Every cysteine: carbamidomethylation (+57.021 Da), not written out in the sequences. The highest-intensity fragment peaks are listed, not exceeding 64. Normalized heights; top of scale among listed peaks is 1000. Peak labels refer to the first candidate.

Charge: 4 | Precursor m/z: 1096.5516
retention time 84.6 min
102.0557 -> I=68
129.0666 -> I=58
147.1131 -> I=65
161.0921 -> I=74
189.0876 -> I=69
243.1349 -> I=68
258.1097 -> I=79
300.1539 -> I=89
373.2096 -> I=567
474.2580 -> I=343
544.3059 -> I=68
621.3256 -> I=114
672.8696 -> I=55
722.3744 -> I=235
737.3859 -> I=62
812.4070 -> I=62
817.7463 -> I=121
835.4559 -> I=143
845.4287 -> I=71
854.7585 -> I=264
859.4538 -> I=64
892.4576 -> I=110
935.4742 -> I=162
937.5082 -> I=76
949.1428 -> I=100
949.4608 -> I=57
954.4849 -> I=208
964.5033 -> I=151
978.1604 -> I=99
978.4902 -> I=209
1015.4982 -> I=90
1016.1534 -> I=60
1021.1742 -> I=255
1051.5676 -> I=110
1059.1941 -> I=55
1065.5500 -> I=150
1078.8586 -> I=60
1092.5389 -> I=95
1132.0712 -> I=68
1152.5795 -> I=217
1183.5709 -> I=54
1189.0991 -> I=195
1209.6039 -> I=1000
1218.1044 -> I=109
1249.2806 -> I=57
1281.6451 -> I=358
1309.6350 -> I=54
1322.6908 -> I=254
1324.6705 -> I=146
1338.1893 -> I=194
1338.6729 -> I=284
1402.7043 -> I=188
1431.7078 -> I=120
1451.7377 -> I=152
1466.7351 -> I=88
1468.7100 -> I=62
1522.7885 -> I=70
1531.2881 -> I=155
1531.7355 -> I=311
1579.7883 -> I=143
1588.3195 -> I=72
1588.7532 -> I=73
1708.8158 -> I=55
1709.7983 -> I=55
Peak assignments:
147.11 y1
373.21 y3
474.26 y4
621.33 y5
722.37 y6
835.46 y7
964.50 y8
1065.55 y9
1152.58 y10
1209.60 y11
1322.69 y12
1451.74 y13
1522.79 y14
1579.79 y15
1708.82 y16
189.09 b2
544.31 b10(2+)
672.87 b13(2+)
737.39 b14(2+)
859.45 b16(2+)
937.51 b17(2+)
1051.57 b19(2+)
1189.10 b21(2+)
1281.65 b23(2+)
854.76 b23(3+)
1338.19 b24(2+)
892.46 b24(3+)
1402.70 b25(2+)
935.47 b25(3+)
954.48 b26(3+)
1466.74 b27(2+)
978.16 b27(3+)
1021.17 b28(3+)
1183.57 b33(3+)
161.09 a2
129.07 internal-GA
243.13 internal-LE
258.11 internal-EGA
300.15 internal-GLE
102.06 immonium E
978.49 b27(3+)+i
Leading candidate: STPGLRPQHLSGLEMIRDLCDGQLEGAEIGSTEITFTPEK - very high
Modifications: only the fixed ones
Formula: C187H304N52O65S2
Calculated monoisotopic mass: 4382.1523 Da
Organism: Homo sapiens
Observed mass: 4382.177 Da
Residues whose order the peaks leave open: S1-T2, P3-L10, S11-L13, M15-I16, D18-L19, C20-D21, G22-Q23, P38-E39

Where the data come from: The sample under study is from Homo sapiens. Sample details: extract: whole proteome; method: triplex SILAC (light/medium/heavy), basic reversed-phase fractionation, Q Exactive; silac mix: light DMSO, medium lenalidomide 1 uM, heavy lenalidomide 10 uM; fraction: 13. Proteins were cut into peptides with trypsin. The peptide ions were fragmented by HCD.